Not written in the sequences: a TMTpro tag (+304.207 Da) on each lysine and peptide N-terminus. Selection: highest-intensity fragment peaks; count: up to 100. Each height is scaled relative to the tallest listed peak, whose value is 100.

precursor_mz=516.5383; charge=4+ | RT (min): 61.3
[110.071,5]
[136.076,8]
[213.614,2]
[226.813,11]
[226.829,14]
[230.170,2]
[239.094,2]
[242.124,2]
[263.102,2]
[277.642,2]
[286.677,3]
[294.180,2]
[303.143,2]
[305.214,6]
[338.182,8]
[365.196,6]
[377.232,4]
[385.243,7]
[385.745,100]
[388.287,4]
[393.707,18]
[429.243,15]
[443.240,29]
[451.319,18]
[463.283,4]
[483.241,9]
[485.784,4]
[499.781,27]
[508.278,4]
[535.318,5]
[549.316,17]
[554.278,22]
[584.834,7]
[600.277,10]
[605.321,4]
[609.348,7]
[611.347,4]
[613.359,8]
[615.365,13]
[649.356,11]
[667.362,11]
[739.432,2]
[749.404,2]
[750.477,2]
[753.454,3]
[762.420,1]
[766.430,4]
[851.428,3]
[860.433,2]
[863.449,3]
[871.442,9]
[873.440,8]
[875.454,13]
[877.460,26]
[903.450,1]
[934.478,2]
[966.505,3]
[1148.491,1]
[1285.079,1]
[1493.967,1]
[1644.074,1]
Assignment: ASHEGVLVAEVIAGHNR - near certain, 99%
Molecular formula: C83[13C]7H148N26[15N]2O27
Calculated mass: 2062.1244 Da
Backbone bonds with an ion: 12 of 16
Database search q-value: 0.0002
Species: Bdellovibrio bacteriovorus
Neutral mass: 2062.124 Da
Order not shown by the fragments: A1-S2, H3-E4, H15-R17
Labelled peaks: 110.071 immonium H, 213.614 y3²⁺, 242.124 y4²⁺, 277.642 y5²⁺, 305.214 tag ion, 365.196 b4²⁺, 393.707 b5²⁺, 443.240 b6²⁺, 463.283 b2, 483.241 y4, 499.781 b7²⁺, 549.316 b8²⁺, 554.278 y5, 584.834 b9²⁺, 649.356 b10²⁺, 667.362 y6, 749.404 y7-NH3, 766.430 y7, 877.460 y8-H2O, 966.505 y9

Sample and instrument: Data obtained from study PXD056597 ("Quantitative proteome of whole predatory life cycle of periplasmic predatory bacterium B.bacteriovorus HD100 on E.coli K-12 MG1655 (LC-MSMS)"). The sample is from Bdellovibrio bacteriovorus HD100. Cleaved with trypsin. Data were collected on Orbitrap Fusion Lumos.